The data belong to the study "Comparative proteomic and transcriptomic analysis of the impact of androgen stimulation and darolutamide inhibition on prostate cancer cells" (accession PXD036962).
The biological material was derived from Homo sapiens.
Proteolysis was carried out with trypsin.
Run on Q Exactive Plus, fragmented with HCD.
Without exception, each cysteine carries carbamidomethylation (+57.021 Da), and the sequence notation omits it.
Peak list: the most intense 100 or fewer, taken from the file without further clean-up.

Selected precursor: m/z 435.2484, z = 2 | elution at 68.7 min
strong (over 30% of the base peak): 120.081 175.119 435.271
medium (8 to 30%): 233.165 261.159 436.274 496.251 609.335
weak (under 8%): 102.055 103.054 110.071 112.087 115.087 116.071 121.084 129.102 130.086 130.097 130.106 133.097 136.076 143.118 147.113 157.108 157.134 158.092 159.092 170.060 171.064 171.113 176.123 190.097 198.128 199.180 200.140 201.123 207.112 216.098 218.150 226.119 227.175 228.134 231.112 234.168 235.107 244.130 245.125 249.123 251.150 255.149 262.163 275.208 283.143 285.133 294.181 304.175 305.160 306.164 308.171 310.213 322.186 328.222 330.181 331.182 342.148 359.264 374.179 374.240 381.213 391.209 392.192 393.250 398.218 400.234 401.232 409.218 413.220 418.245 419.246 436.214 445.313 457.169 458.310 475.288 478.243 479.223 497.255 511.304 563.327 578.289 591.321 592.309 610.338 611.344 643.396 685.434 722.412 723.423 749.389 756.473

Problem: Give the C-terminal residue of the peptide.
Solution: Arginine, R.

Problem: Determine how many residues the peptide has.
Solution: Residues: 7.

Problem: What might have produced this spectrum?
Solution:
  FIISFSR, high

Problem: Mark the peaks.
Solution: y(1) at 175.119, imm. F at 120.081, a(2) at 233.165, y(5) at 609.335, y(4) at 496.251, b(2) at 261.159, y(5) isotope at 610.338, y(1)-NH3 at 158.092, a(2) isotope at 234.168, int II-CO at 199.180, imm. F isotope at 121.084, y(2)-NH3 at 245.125, y(3) at 409.218, y(4) isotope at 497.255, y(5)-H2O at 591.321, y(6) at 722.412, y(3)-NH3 at 392.192, y(5)-NH3 at 592.309, y(1) isotope at 176.123, int SF-CO at 207.112, imm. R-NH3 at 112.087, y(5) 2nd isotope at 611.344, b(2) isotope at 262.163, int II at 227.175, int IS at 201.123, y(4)-NH3 at 479.223, int SF at 235.107, y(3)-H2O at 391.209, y(4)-H2O at 478.243, y(1)-H2O at 157.108, b(3) at 374.240

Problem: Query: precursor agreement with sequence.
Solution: Computed m/z 435.2476, giving +1.8 ppm error.